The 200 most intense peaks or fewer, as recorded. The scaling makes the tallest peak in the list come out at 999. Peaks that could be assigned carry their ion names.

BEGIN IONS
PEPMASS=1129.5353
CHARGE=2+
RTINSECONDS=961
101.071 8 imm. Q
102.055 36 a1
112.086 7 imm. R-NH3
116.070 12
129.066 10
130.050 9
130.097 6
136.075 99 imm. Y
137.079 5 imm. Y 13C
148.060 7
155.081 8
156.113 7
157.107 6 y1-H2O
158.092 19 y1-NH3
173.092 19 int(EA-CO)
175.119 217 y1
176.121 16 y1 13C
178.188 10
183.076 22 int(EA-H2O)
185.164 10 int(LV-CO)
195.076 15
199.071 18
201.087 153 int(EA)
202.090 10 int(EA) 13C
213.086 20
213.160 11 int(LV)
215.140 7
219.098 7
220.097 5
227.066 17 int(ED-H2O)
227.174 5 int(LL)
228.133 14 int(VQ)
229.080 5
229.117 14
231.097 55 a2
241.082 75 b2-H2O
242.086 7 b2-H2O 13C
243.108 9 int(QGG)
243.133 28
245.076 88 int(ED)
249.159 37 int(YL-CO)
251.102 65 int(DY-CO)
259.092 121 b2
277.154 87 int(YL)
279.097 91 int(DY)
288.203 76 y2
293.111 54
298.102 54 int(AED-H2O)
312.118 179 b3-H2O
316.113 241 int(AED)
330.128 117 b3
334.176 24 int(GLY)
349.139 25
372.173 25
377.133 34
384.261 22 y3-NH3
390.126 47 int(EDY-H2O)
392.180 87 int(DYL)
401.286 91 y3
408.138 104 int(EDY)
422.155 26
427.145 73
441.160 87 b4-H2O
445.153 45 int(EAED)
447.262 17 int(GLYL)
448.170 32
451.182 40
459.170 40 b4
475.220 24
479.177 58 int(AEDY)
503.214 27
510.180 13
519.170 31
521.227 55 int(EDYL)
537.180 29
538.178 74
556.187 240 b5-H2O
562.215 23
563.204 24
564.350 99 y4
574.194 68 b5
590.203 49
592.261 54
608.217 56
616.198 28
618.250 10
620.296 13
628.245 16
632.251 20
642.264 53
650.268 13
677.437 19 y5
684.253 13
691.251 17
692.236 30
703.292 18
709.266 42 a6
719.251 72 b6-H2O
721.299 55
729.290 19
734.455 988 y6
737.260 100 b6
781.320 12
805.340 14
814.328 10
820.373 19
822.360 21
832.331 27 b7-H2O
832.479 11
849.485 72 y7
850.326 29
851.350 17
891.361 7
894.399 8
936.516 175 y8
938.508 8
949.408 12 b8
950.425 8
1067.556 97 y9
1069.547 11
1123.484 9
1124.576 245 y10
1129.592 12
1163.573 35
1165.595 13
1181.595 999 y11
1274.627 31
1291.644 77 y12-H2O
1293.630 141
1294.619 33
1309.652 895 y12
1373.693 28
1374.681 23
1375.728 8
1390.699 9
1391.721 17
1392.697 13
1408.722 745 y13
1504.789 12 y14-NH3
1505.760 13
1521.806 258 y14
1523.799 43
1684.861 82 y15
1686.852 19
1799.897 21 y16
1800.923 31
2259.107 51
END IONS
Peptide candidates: {"EEAEDYLVQGGMSDGLYLLR": "very high"}
Elemental formula: C98H152N24O35S
Calculated mass: 2257.0573 Da
Precursor mass error: -0.5 ppm
Matched intensity: 81%
Cleavages seen: 18 of 19
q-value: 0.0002
Neutral mass: 2257.056 Da

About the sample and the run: Sample details: material: cells. The digest was prepared with trypsin. The mass spectrometer was Orbitrap Fusion Lumos.